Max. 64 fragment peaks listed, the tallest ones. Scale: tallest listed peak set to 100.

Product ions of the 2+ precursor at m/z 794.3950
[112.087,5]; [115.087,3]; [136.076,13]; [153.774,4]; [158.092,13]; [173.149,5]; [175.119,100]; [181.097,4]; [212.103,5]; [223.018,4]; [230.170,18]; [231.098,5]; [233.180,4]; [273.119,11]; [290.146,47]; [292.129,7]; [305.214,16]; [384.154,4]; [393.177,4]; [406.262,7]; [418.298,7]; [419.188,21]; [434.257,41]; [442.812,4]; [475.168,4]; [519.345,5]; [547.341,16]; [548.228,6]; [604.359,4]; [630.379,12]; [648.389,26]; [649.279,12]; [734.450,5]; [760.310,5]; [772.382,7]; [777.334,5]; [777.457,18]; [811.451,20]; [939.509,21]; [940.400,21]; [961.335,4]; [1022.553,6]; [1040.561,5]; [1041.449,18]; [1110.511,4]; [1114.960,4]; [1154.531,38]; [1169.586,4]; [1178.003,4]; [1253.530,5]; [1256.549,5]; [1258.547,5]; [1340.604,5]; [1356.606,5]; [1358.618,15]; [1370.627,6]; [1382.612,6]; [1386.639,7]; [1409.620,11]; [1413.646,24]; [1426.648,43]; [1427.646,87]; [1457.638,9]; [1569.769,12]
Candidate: (tmtpro)-ELTYQTEEDR
Confidence: firm, 99%
Also possible: nothing close
Molecular formula: C61[13C]7H107N15[15N]2O26
Error: +0.4 ppm
Intensity explained: 59%
Bonds covered: 9 of 9
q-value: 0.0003
Stretches of unproven order: none
Peak labels:
[112.087,5] (R-NH3 immonium); [115.087,3] (?); [136.076,13] (Y immonium); [153.774,4] (?); [158.092,13] (y1-NH3); [173.149,5] (?); [175.119,100] (y1); [181.097,4] (?); [212.103,5] (?); [223.018,4] (?); [230.170,18] (?); [231.098,5] (internal TE); [233.180,4] (?); [273.119,11] (y2-NH3); [290.146,47] (y2); [292.129,7] (internal YQ); [305.214,16] (intact tag); [384.154,4] (?); [393.177,4] (internal TYQ); [406.262,7] (a1); [418.298,7] (?); [419.188,21] (y3); [434.257,41] (b1); [442.812,4] (?); [475.168,4] (internal TEED); [519.345,5] (a2); [547.341,16] (b2); [548.228,6] (y4); [604.359,4] (?); [630.379,12] (b3-H2O); [648.389,26] (b3); [649.279,12] (y5); [734.450,5] (?); [760.310,5] (y6-NH3); [772.382,7] (?); [777.334,5] (y6); [777.457,18] (?); [811.451,20] (b4); [939.509,21] (b5); [940.400,21] (y7); [961.335,4] (?); [1022.553,6] (b6-H2O); [1040.561,5] (b6); [1041.449,18] (y8); [1110.511,4] (?); [1114.960,4] (?); [1154.531,38] (y9); [1169.586,4] (?); [1178.003,4] (?); [1253.530,5] (?); [1256.549,5] (?); [1258.547,5] (?); [1340.604,5] (?); [1356.606,5] (?); [1358.618,15] (?); [1370.627,6] (?); [1382.612,6] (?); [1386.639,7] (?); [1409.620,11] (?); [1413.646,24] (?); [1426.648,43] (?); [1427.646,87] (?); [1457.638,9] (?); [1569.769,12] (?)

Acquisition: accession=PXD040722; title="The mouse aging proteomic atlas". The biological source of the sample is Mus musculus. The sample: strain: C57BL/6J; genotype: wild type; mixed in run: ages 6, 15, 24 and 30 months. The peptides result from digestion with trypsin. MS instrument: Orbitrap Fusion Lumos.